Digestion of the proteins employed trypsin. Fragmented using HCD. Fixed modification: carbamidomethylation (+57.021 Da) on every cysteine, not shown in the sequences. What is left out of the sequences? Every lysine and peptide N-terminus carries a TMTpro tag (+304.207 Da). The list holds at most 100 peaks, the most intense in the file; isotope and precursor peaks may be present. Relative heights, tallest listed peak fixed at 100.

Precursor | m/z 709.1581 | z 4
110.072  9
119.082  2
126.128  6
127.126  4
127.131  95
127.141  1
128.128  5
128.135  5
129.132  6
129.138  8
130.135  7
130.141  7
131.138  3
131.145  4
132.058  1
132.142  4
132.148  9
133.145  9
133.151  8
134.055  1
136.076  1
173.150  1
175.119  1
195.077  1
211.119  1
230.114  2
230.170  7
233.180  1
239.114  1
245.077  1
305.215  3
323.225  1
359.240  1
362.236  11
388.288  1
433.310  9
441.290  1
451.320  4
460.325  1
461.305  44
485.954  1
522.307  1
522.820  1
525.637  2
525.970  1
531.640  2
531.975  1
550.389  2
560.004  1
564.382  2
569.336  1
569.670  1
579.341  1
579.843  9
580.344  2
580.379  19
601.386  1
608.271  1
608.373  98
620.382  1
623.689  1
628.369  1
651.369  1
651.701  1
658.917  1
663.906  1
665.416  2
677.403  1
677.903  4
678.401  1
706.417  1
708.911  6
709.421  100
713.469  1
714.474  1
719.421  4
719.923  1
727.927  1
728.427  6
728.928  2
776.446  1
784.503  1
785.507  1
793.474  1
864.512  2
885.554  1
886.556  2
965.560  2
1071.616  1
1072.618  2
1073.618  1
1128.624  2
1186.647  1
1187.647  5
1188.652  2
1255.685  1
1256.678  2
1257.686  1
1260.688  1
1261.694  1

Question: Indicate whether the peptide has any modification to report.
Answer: No, there is none to report.

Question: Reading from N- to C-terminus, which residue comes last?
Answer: Lysine, i.e. K.

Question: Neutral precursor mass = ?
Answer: The expression (m/z − 1.00728) × 4 evaluates to 2832.603 Da.

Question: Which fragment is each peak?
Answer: y1 at 451.320 | y2 at 550.389 | y3 at 665.416 | y4 at 793.474 | y5 at 864.512 | y6 at 965.560 | y7 at 1128.624 | b3 2+ at 441.290 | b4 2+ at 522.820 | b5 2+ at 579.843 | b6 2+ at 628.369 | b7 2+ at 677.903 | b8 2+ at 728.427 | b9 3+ at 531.640 | b10 3+ at 569.336 | b11 3+ at 623.689 | y1-H2O at 433.310 | y4-NH3 at 776.446 | b8-H2O 2+ at 719.421 | immonium H at 110.072 | immonium Y at 136.076 | intact tag at 305.215 | tag reporter at 126.128 | tag reporter at 127.126 | tag reporter at 127.131 | tag reporter at 128.128 | tag reporter at 128.135 | tag reporter at 129.132 | tag reporter at 129.138 | tag reporter at 130.135 | tag reporter at 130.141 | tag reporter at 131.138 | tag reporter at 131.145 | tag reporter at 132.142 | tag reporter at 132.148 | tag reporter at 133.145 | tag reporter at 133.151 | b9 3+ M+1 at 531.975 | b10 3+ M+1 at 569.670 | b5 2+ M+1 at 580.344 | b7 2+ M+1 at 678.401 | b8-H2O 2+ M+1 at 719.923 | b8 2+ M+1 at 728.928

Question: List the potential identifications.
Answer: KGSYNPVTHIYTAQDVK (99%)

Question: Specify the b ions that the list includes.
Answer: b3, b4, b5, b6, b7, b8, b9, b10 and b11.

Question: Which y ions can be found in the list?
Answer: y1, y2, y3, y4, y5, y6 and y7.

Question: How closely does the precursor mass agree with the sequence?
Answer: Taking 709.1562 as the calculated m/z, the error equals +2.7 ppm.